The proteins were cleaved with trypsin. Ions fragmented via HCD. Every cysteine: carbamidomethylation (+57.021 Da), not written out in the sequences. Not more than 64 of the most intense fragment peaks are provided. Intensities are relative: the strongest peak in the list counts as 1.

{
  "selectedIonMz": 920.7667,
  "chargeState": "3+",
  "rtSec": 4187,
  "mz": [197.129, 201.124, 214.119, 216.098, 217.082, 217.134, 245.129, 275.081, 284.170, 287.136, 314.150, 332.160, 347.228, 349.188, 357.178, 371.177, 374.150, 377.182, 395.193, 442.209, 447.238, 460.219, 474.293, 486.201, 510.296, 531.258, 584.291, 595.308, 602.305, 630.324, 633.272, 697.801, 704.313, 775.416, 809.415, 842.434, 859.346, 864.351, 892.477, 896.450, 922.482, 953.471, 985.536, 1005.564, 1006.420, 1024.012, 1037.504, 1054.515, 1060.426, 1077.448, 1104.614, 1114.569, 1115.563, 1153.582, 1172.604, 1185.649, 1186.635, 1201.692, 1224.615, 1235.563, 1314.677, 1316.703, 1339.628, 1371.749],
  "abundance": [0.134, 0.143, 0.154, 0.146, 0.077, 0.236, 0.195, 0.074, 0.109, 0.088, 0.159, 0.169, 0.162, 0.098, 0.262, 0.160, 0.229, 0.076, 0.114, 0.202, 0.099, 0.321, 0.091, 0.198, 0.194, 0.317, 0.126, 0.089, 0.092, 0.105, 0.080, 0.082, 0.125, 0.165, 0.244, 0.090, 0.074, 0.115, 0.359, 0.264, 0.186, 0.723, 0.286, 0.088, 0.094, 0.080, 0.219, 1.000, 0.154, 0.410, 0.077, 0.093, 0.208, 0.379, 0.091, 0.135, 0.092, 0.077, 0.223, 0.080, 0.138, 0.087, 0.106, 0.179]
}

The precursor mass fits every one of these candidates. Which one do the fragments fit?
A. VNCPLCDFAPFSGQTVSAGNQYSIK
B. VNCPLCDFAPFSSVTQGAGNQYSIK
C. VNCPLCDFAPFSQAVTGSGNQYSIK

The answer is C. For the b and y ions, the match counts are 10 for A, 10 for B and 15 for C.

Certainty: 99%
Annotated peaks:
1054.52: y10
953.47: y9
1077.45: b9
1153.58: y11
460.22: PFSQ internal
531.26: PFSQA internal
896.45: y8
809.42: y7
217.13: PF-CO internal
374.15: b3
1224.62: y12
1037.50: y10-NH3
486.20: PLCD internal
245.13: PF internal
510.30: y4
332.16: PFS internal
347.23: y3
371.18: CPL internal
314.15: PFS-H2O internal
1060.43: b9-NH3
214.12: b2
216.10: SQ internal
201.12: VT internal
584.29: b5
704.31: PLCDFA internal
630.32: PFSQAV internal
1006.42: b8
842.43: y16^2
287.14: SQA internal
633.27: PLCDF internal
859.35: b7
275.08: NC internal